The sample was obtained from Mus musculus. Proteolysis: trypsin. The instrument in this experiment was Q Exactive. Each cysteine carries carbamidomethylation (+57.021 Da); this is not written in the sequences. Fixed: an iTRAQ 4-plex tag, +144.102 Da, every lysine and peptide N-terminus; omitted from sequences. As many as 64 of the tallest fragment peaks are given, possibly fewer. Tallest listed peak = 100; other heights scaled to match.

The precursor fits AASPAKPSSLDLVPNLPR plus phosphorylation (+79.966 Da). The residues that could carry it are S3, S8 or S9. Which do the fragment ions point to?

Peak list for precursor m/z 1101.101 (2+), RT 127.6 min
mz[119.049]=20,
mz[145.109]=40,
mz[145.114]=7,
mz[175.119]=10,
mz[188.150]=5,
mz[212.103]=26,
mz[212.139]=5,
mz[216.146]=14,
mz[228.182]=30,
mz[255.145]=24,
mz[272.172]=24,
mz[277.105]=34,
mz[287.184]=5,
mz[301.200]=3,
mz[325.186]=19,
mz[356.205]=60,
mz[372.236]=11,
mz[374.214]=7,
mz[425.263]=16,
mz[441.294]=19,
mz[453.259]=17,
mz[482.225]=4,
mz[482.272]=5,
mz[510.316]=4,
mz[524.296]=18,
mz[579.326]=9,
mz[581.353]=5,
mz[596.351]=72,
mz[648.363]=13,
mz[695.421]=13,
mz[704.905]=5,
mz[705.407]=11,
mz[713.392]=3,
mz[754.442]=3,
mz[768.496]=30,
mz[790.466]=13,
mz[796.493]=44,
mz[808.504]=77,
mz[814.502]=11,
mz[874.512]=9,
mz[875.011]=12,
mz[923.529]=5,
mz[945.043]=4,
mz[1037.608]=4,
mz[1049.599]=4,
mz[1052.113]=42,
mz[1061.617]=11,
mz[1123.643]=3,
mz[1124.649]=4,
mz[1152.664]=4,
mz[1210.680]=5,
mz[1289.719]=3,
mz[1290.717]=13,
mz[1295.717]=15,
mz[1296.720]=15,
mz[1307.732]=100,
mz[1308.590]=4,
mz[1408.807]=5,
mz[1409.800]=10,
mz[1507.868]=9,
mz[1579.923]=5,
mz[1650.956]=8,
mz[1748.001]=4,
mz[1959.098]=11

The site is S3: AAS(ph)PAKPSSLDLVPNLPR. The site that agrees with y(13)(2+) at 790.466, y(15)(2+) at 874.512 and y(12) at 1307.732 is S3 and not S8. The assignment to S3 agrees with y(13)(2+) at 790.466, y(15)(2+) at 874.512 and y(12) at 1307.732, while the assignment to S9 does not.

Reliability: almost certain, 99%
Peak identities:
175.119  y(1) +R
272.172  y(2) +P
596.351  y(5) +PNL
695.421  y(6) +V
808.504  y(7) +L
923.529  y(8) +D
1123.643  y(10) +SL
1210.680  y(11) +S
1307.732  y(12) +P
1579.923  y(13) +K
790.466  y(13)(2+)
1650.956  y(14) +A
1748.001  y(15) +P
874.512  y(15)(2+)
216.146  b(1) +A
287.184  b(2) +A
255.145  y(2)-17
482.272  y(4)-17
579.326  y(5)-17
1289.719  y(12)-18
1290.717  y(12)-17
356.205  b(3)-98
453.259  b(4)-98
524.296  b(5)-98
796.493  b(6)-98
1295.717  b(11)-98
648.363  b(11)-98(2+)
1408.807  b(12)-98
704.905  b(12)-98(2+)
1507.868  b(13)-98
754.442  b(13)-98(2+)
188.150  a(1)
1052.113  parent-98(2+)
212.103  internal-PN
325.186  internal-PNL
441.294  internal-PAK
145.109  cleaved tag
875.011  y(15)(2+) iso1
1124.649  y(10) iso1
1296.720  b(11)-98 iso1